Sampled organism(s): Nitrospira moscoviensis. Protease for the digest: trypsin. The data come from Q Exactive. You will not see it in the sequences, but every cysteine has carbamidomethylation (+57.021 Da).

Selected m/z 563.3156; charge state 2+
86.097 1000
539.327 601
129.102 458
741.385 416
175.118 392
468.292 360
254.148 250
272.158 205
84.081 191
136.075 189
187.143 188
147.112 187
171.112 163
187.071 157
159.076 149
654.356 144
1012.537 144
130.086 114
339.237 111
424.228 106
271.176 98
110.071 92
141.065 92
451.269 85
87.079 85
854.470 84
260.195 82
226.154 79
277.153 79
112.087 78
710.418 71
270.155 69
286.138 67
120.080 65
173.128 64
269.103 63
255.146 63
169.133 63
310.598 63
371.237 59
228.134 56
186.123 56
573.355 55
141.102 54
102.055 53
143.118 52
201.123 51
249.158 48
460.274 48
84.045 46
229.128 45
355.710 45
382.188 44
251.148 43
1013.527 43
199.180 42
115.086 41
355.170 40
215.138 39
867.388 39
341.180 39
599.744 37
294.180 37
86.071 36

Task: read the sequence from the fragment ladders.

A neutral mass of 1124.617 Da follows from the precursor at m/z 563.3156 with charge 2+.

y series read C-terminus first; origin at water plus a proton (19.018):
y1 175.118: +156.100 = R
y3 371.237: +196.119 = a gap that fits P + V (order open)
y4 468.292: +97.055 = P
y5 539.327: +71.035 = A
y6 654.356: +115.029 = D
y7 741.385: +87.029 = S
y8 854.470: +113.085 = L/I
y10 1012.537: +158.067 = a gap that fits A + S, or G + T (order open)
Remainder from the last y ion to MH+: 113.09 = L/I

b ladder as read from the N-terminus, with a proton (1.007) as the base:
b2 171.112: +170.105 = a gap that fits A + V, or G + L/I (order open)
b3 272.158: +101.046 = T

Between the cleavages of b 171.112 and y 1012.537, by the precursor mass: 57.02 = G

Sequence with mass gaps: LGTLSDAP(196.119 Da)R. L = Leu or Ile.

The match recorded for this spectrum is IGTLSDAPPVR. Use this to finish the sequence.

PV weighs 196.121, for the gap of 196.119.
Calculated mass 1124.619 Da; observed 1124.617 Da.

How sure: 0.99
Labelled peaks:
175.118 y1
371.237 y3
468.292 y4
539.327 y5
654.356 y6
741.385 y7
854.470 y8
1012.537 y10
171.112 b2
272.158 b3
254.148 b3-H2O
143.118 a2
141.065 GT-H2O internal
159.076 GT internal
173.128 LS-CO internal
187.143 TL-CO internal
201.123 LS internal
215.138 TL internal
294.180 PPV internal
86.097 imm(L/I)
112.087 imm(R-NH3)
Probable co-eluting peptide: GEVMHLAELK [z=2] - y1 147.112, b2 187.071, y2 260.195, b3 286.138, y4 460.274, y5 573.355, y6 710.418